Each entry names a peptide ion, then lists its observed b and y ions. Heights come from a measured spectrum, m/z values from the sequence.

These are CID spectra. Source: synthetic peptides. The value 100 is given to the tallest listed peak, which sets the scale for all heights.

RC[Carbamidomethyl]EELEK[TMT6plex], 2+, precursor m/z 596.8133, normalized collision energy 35
317.139 7 b2
344.658 1 b5^2+
376.276 64 y1
409.179 1 b6^2+
438.747 4 y5^2+
446.182 31 b3
505.318 29 y2
518.763 33 y6^2+
575.224 100 b4
618.402 48 y3
688.308 5 b5
747.445 48 y4
817.351 40 b6
876.488 19 y5
1036.518 82 y6

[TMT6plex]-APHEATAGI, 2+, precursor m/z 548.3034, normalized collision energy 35
189.123 1 y2
301.207 4 b1
332.684 14 b4^2+
361.208 3 y4
368.203 23 b5^2+
418.727 45 b6^2+
432.245 9 y5
454.245 31 b7^2+
482.756 100 b8^2+
535.319 11 b3
561.288 1 y6
664.362 9 b4
735.399 13 b5
795.400 2 y8
836.446 3 b6
907.484 1 b7

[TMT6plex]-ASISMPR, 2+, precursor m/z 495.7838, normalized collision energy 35
175.119 16 y1
272.172 18 y2
301.207 19 b1
302.168 3 y5^2+
388.239 21 b2
403.212 6 y3
490.244 14 y4
501.323 13 b3
588.355 77 b4
603.328 15 y5
690.360 50 y6
719.396 100 b5
816.449 13 b6

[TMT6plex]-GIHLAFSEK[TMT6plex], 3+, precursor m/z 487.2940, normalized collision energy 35
269.171 40 b3^2+
287.192 2 b1
325.713 81 b4^2+
361.232 100 b5^2+
370.213 4 y4^2+
376.276 25 y1
400.276 11 b2
405.732 1 y5^2+
434.766 30 b6^2+
462.274 5 y6^2+
478.282 17 b7^2+
505.318 27 y2
537.335 44 b3
542.803 14 b8^2+
587.345 2 y8^2+
592.350 62 y3
650.419 6 b4
721.456 12 b5
739.419 50 y4
810.456 18 y5

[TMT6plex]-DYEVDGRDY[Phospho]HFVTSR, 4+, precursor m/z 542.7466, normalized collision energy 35
175.119 2 y1
262.151 2 y2
305.171 2 y5^2+
330.480 2 y7^3+
345.197 3 b1
363.199 19 y3
373.701 2 y6^2+
420.856 2 y9^3+
439.863 100 y10^3+
462.267 26 y4
478.205 6 y11^3+
495.216 49 y7^2+
508.260 9 b2
511.228 24 y12^3+
520.550 45 b10^3+
532.764 4 b7^2+
552.729 2 y8^2+
554.242 3 y13^3+
569.573 14 b11^3+
590.278 71 b8^2+
602.596 6 b12^3+
608.596 2 y14^3+
609.336 19 y5
630.780 3 y9^2+
636.279 2 b13^3+
637.303 12 b3
659.290 3 y10^2+
665.289 2 b14^3+
711.792 7 b9^2+
716.804 3 y11^2+
736.371 5 b4
766.338 8 y12^2+
780.322 34 b10^2+
851.398 30 b5
853.856 5 b11^2+
912.391 3 y14^2+

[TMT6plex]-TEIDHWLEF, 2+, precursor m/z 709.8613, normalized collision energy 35
413.219 22 b5^2+
460.260 2 b2
506.258 45 b6^2+
544.756 53 y8^2+
562.801 43 b7^2+
573.345 2 b3
594.292 2 y4
627.322 100 b8^2+
688.371 12 b4
731.351 2 y5
825.430 22 b5
1011.510 5 b6
1124.594 2 b7

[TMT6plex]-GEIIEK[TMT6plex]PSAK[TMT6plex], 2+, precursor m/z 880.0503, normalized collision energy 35
287.192 4 b1
376.276 19 y1
416.234 39 b2
447.313 13 y2
494.831 20 y5^2+
529.318 22 b3
534.345 3 y3
559.353 5 y6^2+
564.855 11 b6^2+
613.381 4 b7^2+
631.398 100 y4
642.402 25 b4
656.897 6 b8^2+
672.437 26 y8^2+
692.416 10 b9^2+
736.958 1 y9^2+
771.445 43 b5
988.656 41 y5
1117.698 33 y6
1128.703 88 b6
1225.756 3 b7
1230.782 37 y7
1312.788 4 b8
1343.866 15 y8
1383.825 10 b9
1472.909 3 y9

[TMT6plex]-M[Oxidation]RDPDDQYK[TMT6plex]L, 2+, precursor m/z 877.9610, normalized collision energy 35
489.360 5 y2
533.307 3 b2
554.298 1 y7^2+
633.785 1 b8^2+
648.334 37 b3
652.423 4 y3
689.862 3 y9^2+
745.386 4 b4
780.482 100 y4
812.414 18 b9^2+
860.413 58 b5
895.509 53 y5
975.440 55 b6
1103.499 1 b7
1107.588 61 y7
1222.615 6 y8
1266.562 2 b8

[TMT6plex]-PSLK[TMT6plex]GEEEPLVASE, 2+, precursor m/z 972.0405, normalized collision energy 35
414.255 2 b2
527.339 3 b3
600.355 13 b7^2+
615.335 6 y6
664.877 38 b8^2+
708.875 2 y11^2+
713.403 21 b9^2+
744.377 1 y7
765.417 5 y12^2+
769.945 61 b10^2+
808.933 5 y13^2+
819.479 100 b11^2+
854.998 58 b12^2+
873.420 2 y8
884.597 16 b4
898.514 68 b13^2+
941.618 13 b5
1002.463 2 y9
1059.484 1 y10
1070.661 4 b6
1199.704 7 b7
1328.746 20 b8
1538.883 2 b10

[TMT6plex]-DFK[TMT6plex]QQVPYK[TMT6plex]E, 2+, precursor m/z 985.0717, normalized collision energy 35
345.197 5 b1
505.318 9 y2
553.324 3 b5^2+
602.858 3 b6^2+
651.385 1 b7^2+
668.382 3 y3
732.916 2 b8^2+
739.443 8 y8^2+
765.434 100 y4
812.977 73 y9^2+
849.523 11 b3
864.503 15 y5
911.545 51 b9^2+
977.582 5 b4
992.561 2 y6
1105.641 34 b5
1120.620 5 y7
1204.709 62 b6
1301.762 1 b7
1464.825 5 b8
1477.878 3 y8
1624.946 4 y9

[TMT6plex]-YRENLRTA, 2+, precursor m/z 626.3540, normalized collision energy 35
347.204 6 y3
393.234 8 b1
396.714 6 b4^2+
430.241 6 y7^2+
453.256 6 b5^2+
460.288 11 y4
531.306 100 b6^2+
549.335 56 b2
574.331 47 y5
581.830 81 b7^2+
678.377 25 b3
703.373 22 y6
792.420 11 b4
859.474 6 y7
905.504 11 b5